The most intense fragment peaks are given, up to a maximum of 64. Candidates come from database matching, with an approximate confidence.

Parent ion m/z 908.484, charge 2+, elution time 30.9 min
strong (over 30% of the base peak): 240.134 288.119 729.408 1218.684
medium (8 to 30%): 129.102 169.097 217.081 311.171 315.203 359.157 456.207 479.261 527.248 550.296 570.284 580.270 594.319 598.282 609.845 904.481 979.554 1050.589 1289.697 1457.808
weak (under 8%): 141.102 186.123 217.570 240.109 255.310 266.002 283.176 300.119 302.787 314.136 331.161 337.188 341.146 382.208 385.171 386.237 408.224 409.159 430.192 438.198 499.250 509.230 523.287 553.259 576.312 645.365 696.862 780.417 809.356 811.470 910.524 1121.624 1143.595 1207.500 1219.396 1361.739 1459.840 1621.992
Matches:
1. SEAAPAAPAAAPPAEKAPAK [0.99]
Matched intensity: 78%; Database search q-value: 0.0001; Source protein: Histone H1.2 (H1-2, P15864); Residues: 2-21; Taxon: Mus musculus; Residues whose order the peaks leave open: S1-E2, A11-P12, P13-K16, P18-K20
Fragment matches: 1218.684 -> y13; 240.134 -> internal-AAP; 729.408 -> y16^2; 288.119 -> b3; 598.282 -> b7; 1457.808 -> y16; 359.157 -> b4; 527.248 -> b6; 311.171 -> internal-AAPA; 169.097 -> internal-AP; 609.845 -> y13^2; 217.081 -> b2; 979.554 -> y10; 456.207 -> b5; 1050.589 -> y11; 580.270 -> b7-H2O; 594.319 -> internal-PPAEKA; 479.261 -> internal-PAAPAA; 129.102 -> y1-H2O; 570.284 -> a7; 315.203 -> y3; 509.230 -> b6-H2O; 1121.624 -> y12; 523.287 -> internal-PPAEK; 408.224 -> internal-PAAPA; 386.237 -> y4; 811.470 -> y8; 645.365 -> y14^2; 438.198 -> b5-H2O; 341.146 -> b4-H2O; 331.161 -> a4; 499.250 -> a6; 337.188 -> internal-PAAP; 141.102 -> internal-AP-CO

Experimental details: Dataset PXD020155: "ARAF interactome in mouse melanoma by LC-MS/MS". Derived from Mus musculus. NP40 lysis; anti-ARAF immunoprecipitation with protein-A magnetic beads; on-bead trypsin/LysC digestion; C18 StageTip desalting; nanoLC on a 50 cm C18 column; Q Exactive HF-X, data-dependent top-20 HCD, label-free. Sample details: strain: NRAS-mutated mouse melanoma cells; material: cultured melanoma cells; medium: HAM F-12 with 10% fetal bovine serum; extract: anti-ARAF immunoprecipitation, on-bead tryptic digest. Proteolysis: trypsin. Instrument: Q Exactive HF-X; fragmentation: HCD.